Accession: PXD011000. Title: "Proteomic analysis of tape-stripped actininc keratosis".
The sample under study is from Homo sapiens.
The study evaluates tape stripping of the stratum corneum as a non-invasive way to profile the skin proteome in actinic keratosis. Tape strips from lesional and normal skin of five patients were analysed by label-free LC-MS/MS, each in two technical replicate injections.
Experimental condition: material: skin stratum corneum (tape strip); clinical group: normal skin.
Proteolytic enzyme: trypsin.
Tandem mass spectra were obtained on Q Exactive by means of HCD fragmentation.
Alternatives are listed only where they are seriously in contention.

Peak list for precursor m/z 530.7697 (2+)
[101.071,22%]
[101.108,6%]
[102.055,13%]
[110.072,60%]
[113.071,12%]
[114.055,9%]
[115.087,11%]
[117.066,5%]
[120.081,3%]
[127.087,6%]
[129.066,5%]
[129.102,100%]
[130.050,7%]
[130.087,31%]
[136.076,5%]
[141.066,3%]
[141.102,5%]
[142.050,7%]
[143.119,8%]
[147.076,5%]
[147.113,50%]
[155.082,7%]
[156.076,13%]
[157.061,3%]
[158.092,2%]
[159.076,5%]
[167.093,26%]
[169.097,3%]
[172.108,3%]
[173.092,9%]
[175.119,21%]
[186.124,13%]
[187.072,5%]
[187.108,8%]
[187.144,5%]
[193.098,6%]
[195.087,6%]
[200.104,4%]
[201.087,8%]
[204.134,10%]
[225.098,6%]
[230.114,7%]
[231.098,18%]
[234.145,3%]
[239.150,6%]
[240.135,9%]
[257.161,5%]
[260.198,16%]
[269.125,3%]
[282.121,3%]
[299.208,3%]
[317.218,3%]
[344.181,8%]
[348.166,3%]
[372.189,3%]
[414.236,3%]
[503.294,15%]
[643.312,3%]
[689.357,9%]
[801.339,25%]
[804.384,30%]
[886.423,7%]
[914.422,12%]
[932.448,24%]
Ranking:
1. KQDENEGIK	secure, 99%
Molecular formula: C43H73N13O18; Share of listed intensity explained: 50%; Backbone bonds with an ion: 6 of 8; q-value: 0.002; Source protein: Centrosomal protein of 70 kDa (CEP70, Q8NHQ1); Residues: 428-436; Order taken from the database: E4-E6
Peaks accounted for: 101.07 immonium Q; 101.11 a1; 102.06 immonium E; 129.10 y1-H2O; 130.09 y1-NH3; 147.11 y1; 239.15 b2-H2O; 240.14 b2-NH3; 257.16 b2; 260.20 y2; 299.21 y3-H2O; 317.22 y3; 372.19 b3; 689.36 y6; 801.34 b7; 804.38 y7; 886.42 a8; 914.42 b8; 932.45 y8